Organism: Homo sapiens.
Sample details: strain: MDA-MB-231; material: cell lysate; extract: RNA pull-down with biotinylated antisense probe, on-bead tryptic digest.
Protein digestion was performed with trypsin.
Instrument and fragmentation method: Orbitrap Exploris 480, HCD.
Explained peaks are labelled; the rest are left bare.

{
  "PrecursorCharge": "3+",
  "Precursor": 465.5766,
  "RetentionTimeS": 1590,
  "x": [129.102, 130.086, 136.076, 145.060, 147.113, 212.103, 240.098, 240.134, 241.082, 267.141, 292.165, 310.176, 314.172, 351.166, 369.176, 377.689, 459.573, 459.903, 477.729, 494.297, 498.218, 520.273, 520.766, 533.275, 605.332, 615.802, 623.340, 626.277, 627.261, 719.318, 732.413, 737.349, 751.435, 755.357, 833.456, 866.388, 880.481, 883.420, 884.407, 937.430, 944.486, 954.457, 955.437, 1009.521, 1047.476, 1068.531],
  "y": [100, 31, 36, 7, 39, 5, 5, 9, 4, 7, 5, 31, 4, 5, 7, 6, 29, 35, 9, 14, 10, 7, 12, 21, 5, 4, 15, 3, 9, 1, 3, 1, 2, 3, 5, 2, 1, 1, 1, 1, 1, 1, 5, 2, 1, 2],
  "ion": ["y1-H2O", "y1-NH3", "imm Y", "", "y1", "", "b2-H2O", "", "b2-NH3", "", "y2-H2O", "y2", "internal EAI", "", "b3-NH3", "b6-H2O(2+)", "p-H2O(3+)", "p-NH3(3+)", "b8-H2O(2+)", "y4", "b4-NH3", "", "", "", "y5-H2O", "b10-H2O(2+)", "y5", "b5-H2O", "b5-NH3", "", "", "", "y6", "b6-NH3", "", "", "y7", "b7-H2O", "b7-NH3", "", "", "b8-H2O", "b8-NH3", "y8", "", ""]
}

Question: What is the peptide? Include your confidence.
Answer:
- QEKEEKEAIYK (0.99)

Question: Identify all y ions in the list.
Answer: y1, y2, y4, y5, y6, y7 and y8.

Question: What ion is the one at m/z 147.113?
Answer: The peak at m/z 147.113 is assigned to y1, which represents the last residue (K), charge 1+.

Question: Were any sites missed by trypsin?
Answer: The sequence shows 2: after K3 and K6.

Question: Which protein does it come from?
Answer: ATP-dependent DNA/RNA helicase DHX36 (DHX36, Q9H2U1), residues 430 to 440.